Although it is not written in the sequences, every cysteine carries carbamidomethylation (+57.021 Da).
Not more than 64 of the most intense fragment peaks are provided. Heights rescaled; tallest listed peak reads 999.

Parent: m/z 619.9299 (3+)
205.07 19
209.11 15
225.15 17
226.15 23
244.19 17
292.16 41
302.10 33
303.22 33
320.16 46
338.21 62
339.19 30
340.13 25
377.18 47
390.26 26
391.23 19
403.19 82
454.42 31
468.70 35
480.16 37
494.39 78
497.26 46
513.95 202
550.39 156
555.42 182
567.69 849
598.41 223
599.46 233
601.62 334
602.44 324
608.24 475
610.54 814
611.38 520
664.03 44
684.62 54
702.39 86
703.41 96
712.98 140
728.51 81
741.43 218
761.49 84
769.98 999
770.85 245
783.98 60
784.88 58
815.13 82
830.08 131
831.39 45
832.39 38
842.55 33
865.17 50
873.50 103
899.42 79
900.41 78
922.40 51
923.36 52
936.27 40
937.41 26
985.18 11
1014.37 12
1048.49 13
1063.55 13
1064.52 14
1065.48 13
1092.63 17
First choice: (fo)-YQGGGGHGGHGGGGYQGGGGR 0.70
Neutral mass: 1856.768 Da
Assigned peaks: 292.16 = a2 | 302.10 = b2-H2O | 320.16 = b2 | 377.18 = b3 | 403.19 = y5 | 468.70 = b10++ | 497.26 = b11++ | 513.95 = y19+++ | 684.62 = y16++ | 712.98 = y17++ | 728.51 = b16++ | 741.43 = y18++ | 769.98 = y19++ | 842.55 = b20++ | 922.40 = y11 | 936.27 = b10 | 937.41 = b10 isotope

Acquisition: The sample derives from Arabidopsis thaliana. Digestion of the proteins employed trypsin. Spectrometer: LTQ Orbitrap Velos. Low-resolution MS/MS; allow 0.5 m/z on fragment masses.